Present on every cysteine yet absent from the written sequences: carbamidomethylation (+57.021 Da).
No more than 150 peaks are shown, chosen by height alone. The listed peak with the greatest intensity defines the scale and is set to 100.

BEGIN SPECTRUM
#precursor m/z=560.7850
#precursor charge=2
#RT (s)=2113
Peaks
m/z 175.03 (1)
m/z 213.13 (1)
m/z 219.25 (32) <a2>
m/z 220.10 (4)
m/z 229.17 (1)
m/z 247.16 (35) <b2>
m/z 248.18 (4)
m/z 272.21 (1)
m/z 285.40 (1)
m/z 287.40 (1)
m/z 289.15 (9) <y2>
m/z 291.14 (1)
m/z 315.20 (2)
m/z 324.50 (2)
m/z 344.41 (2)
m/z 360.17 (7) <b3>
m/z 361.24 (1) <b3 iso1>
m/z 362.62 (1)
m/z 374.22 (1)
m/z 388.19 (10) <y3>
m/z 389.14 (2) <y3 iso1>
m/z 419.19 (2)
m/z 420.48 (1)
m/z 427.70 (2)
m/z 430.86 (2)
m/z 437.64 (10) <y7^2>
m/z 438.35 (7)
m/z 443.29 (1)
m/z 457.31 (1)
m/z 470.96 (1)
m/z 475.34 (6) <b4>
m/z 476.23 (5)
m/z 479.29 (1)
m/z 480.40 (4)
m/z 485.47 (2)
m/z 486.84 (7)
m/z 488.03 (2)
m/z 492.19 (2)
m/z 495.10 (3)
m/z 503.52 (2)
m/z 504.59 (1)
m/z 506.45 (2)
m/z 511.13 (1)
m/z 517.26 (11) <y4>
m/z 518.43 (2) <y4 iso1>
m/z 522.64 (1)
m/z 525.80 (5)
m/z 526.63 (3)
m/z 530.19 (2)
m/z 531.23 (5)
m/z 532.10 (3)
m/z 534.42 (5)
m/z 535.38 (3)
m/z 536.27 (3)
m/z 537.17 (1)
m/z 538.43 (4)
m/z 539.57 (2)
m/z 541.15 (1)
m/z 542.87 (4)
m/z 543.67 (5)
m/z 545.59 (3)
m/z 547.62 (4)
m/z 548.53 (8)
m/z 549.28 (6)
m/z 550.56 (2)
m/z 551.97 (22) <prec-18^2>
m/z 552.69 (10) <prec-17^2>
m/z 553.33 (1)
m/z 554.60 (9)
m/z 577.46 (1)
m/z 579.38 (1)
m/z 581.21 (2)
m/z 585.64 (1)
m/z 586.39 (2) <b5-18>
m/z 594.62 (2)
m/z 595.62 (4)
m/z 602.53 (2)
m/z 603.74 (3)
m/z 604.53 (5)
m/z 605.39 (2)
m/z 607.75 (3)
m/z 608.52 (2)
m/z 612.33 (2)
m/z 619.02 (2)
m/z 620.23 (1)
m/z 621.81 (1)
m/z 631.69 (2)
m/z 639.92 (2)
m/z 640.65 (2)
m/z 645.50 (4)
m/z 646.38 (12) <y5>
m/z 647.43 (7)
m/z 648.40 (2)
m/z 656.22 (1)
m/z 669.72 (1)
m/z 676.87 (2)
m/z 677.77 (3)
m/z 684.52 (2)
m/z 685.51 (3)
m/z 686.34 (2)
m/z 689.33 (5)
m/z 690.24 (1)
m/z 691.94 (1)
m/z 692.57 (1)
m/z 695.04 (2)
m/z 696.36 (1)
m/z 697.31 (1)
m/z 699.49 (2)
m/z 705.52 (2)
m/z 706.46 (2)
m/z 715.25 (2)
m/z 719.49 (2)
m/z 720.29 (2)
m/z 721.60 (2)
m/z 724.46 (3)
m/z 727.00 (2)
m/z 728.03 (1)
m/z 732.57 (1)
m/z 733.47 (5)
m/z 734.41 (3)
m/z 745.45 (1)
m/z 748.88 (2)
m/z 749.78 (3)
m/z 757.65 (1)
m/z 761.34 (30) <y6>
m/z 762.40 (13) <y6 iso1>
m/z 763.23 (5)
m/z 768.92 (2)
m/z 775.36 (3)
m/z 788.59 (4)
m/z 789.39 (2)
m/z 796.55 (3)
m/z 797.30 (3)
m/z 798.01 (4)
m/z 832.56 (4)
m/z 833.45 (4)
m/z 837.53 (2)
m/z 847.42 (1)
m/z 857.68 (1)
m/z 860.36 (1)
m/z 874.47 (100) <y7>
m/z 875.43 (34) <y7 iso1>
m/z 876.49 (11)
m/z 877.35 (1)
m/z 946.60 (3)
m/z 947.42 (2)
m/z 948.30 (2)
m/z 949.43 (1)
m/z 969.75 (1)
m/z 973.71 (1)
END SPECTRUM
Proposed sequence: FVLDEEVNR (0.99)
Monoisotopic mass: 1119.5560 Da; Bonds covered: 6 of 8; Measured neutral mass: 1119.555 Da; Residues whose order the peaks leave open: F1-V2, N8-R9

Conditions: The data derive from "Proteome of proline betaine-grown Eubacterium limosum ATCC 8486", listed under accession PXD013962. Species of origin: Eubacterium limosum. Digestion: trypsin. Instrument of acquisition: Orbitrap Fusion. Expect fragment mass errors of up to 0.5 m/z.